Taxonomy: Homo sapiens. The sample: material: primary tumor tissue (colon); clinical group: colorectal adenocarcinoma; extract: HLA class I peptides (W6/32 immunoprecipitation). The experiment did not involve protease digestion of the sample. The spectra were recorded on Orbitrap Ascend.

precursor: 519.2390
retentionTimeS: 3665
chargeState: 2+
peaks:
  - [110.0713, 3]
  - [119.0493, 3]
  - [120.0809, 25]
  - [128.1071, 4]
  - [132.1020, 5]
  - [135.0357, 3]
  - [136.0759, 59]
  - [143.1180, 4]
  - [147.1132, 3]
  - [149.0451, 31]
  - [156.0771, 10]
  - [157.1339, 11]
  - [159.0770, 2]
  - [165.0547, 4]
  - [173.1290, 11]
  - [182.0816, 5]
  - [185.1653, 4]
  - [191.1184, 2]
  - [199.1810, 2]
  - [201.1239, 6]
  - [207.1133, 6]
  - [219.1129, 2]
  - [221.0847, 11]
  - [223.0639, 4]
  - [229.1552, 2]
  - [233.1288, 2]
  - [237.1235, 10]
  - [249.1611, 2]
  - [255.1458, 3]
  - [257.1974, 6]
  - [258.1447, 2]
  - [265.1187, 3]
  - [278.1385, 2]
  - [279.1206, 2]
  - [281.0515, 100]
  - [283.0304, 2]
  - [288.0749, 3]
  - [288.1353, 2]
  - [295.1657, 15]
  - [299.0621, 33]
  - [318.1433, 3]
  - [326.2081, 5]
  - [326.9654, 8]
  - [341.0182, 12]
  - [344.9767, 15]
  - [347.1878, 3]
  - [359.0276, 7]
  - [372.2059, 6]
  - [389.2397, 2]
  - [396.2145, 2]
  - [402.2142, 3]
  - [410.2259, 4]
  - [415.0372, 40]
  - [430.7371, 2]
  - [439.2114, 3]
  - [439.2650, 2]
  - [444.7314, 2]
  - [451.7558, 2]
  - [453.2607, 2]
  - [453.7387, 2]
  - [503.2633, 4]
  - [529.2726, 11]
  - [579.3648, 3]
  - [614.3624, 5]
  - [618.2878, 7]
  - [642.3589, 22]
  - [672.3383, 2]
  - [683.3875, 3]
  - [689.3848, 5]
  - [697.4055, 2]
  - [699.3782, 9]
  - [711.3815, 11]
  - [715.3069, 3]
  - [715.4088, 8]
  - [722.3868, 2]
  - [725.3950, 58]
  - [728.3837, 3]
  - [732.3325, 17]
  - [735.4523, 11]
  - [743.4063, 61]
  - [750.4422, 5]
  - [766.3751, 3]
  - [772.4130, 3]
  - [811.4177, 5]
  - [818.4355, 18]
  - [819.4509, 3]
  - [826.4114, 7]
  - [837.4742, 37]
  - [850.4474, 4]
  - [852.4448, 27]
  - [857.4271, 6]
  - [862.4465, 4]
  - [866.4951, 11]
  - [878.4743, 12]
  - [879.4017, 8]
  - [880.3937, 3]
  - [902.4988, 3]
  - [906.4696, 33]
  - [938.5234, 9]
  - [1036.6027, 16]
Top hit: ASFNDTFVH
Confidence: fairly confident
Other contenders: none in contention
Mods: none
Molecular formula: C47H64N12O15
Precursor mass error: +2.0 ppm
Intensity explained: 9%
Backbone bonds with an ion: 7 of 8
Order taken from the database: A1-S2
Ion assignments: y1 +H 156.0771, y2 +V 255.1458, y3 +F 402.2142, y4 +T 503.2633, y5 +D 618.2878, y6 +N 732.3325, y7 +F 879.4017, b2 +AS 159.0770, y6-NH3 715.3069, b3-H2O 288.1353, imm(H) 110.0713, imm(F) 120.0809